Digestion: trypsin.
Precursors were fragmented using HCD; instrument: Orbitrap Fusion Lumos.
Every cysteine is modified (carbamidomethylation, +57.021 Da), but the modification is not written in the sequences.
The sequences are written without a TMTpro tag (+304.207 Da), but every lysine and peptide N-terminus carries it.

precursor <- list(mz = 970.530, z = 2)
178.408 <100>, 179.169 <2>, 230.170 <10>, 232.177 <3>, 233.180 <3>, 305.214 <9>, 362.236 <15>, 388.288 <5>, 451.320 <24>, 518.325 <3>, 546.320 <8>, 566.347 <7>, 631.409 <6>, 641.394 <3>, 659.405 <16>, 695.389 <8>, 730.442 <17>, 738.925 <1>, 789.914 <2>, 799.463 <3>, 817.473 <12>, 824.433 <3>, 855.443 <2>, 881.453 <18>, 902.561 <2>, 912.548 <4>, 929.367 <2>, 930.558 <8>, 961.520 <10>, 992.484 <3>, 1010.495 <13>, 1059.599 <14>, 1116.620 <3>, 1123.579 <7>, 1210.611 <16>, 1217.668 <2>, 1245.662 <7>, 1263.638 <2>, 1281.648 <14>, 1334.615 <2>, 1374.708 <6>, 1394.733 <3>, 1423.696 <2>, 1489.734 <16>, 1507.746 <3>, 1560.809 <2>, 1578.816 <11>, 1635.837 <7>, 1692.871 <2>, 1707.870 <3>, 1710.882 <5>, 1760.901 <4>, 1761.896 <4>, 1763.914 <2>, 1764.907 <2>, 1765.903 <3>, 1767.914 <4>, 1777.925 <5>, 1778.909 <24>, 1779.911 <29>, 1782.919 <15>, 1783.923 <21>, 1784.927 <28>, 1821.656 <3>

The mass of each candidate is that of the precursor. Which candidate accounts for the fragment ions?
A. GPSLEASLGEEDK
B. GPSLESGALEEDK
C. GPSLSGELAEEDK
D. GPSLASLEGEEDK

Result: D, GPSLASLEGEEDK.

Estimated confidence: very strong
Peak identities:
whole tag	305.21
b1	362.24
y1	451.32
a3	518.33
b3	546.32
y2	566.35
a4	631.41
b4-H2O	641.39
b4	659.41
y3	695.39
b5	730.44
y12²⁺	789.91
b6-H2O	799.46
b6	817.47
y4	824.43
y5	881.45
a7	902.56
b7-H2O	912.55
b7	930.56
p-H2O²⁺	961.52
y6-H2O	992.48
y6	1010.50
b8	1059.60
b9	1116.62
y7	1123.58
y8	1210.61
a10	1217.67
b10	1245.66
y9-H2O	1263.64
y9	1281.65
b11	1374.71
y10	1394.73
b12	1489.73
y12-H2O	1560.81
y12	1578.82